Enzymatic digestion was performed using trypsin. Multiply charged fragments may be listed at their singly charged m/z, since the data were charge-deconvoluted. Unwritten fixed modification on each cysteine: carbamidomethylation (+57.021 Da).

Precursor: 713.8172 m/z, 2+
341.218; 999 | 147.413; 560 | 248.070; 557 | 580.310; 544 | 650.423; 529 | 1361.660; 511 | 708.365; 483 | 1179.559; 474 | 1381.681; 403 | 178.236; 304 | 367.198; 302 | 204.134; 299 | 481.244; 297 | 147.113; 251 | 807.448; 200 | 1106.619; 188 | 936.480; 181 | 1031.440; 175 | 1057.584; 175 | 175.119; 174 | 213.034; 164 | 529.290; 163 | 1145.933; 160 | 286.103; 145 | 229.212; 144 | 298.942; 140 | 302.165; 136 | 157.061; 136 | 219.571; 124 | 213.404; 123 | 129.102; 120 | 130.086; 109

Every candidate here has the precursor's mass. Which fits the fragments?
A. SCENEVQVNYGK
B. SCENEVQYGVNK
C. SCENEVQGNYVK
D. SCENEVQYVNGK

(A)

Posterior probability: 99%
Labelled peaks: 248.070 [b2]; 580.310 [y5]; 708.365 [y6]; 1179.559 [y10]; 367.198 [y3]; 204.134 [y2]; 481.244 [y4]; 147.113 [y1]; 807.448 [y7]; 936.480 [y8]; 129.102 [y1-H2O]; 130.086 [y1-NH3]